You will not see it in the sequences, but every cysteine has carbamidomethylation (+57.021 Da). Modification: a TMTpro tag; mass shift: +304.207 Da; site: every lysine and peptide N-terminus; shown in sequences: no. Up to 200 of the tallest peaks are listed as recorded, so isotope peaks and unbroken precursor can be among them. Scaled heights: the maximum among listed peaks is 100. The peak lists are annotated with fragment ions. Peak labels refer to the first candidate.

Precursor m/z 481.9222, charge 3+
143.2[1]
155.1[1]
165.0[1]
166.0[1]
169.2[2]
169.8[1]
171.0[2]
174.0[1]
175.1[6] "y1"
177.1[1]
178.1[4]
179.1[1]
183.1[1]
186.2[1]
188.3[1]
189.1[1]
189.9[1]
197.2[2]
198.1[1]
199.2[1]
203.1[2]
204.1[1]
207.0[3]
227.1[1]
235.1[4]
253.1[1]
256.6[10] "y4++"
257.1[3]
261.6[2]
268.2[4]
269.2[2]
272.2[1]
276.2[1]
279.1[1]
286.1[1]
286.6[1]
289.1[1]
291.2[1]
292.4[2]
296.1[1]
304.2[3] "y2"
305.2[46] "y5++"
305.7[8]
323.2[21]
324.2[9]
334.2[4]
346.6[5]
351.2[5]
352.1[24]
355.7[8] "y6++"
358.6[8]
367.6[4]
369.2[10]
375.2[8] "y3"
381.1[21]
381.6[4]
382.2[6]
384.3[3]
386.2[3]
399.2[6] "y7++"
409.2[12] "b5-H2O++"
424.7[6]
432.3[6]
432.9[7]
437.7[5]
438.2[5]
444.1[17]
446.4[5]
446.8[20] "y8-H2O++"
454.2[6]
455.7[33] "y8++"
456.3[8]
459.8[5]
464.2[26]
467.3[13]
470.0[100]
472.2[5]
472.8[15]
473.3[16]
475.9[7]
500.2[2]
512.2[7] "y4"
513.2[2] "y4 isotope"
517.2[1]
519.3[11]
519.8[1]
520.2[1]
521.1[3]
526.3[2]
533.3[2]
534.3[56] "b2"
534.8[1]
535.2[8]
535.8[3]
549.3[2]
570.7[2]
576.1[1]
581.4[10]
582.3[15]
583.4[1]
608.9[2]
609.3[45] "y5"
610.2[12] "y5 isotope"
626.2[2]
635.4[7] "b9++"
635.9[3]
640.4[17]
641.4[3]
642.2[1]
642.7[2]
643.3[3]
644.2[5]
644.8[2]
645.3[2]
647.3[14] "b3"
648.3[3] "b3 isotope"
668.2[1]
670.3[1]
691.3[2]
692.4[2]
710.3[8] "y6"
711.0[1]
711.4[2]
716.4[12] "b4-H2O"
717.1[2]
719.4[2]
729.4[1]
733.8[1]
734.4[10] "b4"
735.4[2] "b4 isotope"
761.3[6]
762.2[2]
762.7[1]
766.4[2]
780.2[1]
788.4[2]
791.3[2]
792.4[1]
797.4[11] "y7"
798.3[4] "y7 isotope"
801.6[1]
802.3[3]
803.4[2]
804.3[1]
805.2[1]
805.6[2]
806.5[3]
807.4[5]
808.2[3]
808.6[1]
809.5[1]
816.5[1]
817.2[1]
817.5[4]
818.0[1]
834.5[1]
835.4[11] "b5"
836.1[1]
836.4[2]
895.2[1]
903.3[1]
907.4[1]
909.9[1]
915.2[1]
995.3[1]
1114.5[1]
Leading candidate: NDLSTPHAER [99%]
Elemental formula: C54[13C]7H99N17[15N]2O21
Mass error: +0.6 ppm
Share of listed intensity explained: 37%
Bonds covered: 8 of 9
Protein match: Putative glyoxalase/bleomycin resistance protein, dioxygenase superfamily (KY5_5014c, A0A291QEJ8)
Location: 163-172
Taxon: Streptomyces formicae
Order taken from the database: N1-D2

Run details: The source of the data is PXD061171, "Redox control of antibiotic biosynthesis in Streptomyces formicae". Biological source: Streptomyces formicae. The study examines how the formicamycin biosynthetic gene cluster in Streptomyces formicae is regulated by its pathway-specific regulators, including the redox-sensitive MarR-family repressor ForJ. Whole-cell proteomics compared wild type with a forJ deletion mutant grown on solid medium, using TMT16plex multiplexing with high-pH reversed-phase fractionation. Sample details: material: whole-cell biomass; medium: SFM agar; time: 5 days growth. Protein digestion was performed with trypsin. Instrument: Orbitrap Eclipse, CID. Low-resolution MS/MS; allow 0.5 m/z on fragment masses.